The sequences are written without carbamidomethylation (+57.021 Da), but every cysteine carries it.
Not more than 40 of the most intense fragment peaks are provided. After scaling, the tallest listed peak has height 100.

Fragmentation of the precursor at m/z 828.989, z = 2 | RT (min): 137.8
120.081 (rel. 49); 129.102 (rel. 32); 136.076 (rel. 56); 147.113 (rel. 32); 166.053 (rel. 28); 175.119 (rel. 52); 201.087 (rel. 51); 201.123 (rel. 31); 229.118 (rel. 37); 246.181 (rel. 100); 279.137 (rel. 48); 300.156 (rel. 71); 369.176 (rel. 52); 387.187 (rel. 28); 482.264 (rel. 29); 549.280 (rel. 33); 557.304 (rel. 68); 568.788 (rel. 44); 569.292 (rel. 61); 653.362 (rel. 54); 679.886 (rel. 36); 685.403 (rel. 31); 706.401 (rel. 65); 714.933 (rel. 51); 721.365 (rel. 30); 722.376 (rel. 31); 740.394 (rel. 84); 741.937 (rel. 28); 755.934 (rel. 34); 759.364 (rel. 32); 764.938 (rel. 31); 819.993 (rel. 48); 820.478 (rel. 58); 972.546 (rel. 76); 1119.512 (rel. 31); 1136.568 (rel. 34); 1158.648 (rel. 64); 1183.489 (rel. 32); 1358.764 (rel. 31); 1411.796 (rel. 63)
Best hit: VEAIIRPFKLEDVK
Confidence: 70%
Observed mass: 1655.963 Da
Assignments:
120.081 (rel. 49) (imm. F); 129.102 (rel. 32) (y1-H2O); 136.076 (rel. 56) (unassigned); 147.113 (rel. 32) (y1); 166.053 (rel. 28) (unassigned); 175.119 (rel. 52) (unassigned); 201.087 (rel. 51) (unassigned); 201.123 (rel. 31) (a2); 229.118 (rel. 37) (b2); 246.181 (rel. 100) (y2); 279.137 (rel. 48) (unassigned); 300.156 (rel. 71) (b3); 369.176 (rel. 52) (unassigned); 387.187 (rel. 28) (unassigned); 482.264 (rel. 29) (unassigned); 549.280 (rel. 33) (unassigned); 557.304 (rel. 68) (unassigned); 568.788 (rel. 44) (unassigned); 569.292 (rel. 61) (unassigned); 653.362 (rel. 54) (unassigned); 679.886 (rel. 36) (unassigned); 685.403 (rel. 31) (unassigned); 706.401 (rel. 65) (b12(2+)); 714.933 (rel. 51) (y12(2+)); 721.365 (rel. 30) (unassigned); 722.376 (rel. 31) (unassigned); 740.394 (rel. 84) (unassigned); 741.937 (rel. 28) (unassigned); 755.934 (rel. 34) (b13(2+)); 759.364 (rel. 32) (unassigned); 764.938 (rel. 31) (unassigned); 819.993 (rel. 48) (unassigned); 820.478 (rel. 58) (p-NH3(2+)); 972.546 (rel. 76) (unassigned); 1119.512 (rel. 31) (unassigned); 1136.568 (rel. 34) (unassigned); 1158.648 (rel. 64) (unassigned); 1183.489 (rel. 32) (unassigned); 1358.764 (rel. 31) (unassigned); 1411.796 (rel. 63) (b12)

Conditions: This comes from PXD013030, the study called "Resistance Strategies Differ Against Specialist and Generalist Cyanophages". Sample conditions: organism: Synechococcus; treatment: cyanophage infection. Proteolysis was carried out with trypsin. The instrument was Q Exactive, and the fragmentation method was HCD.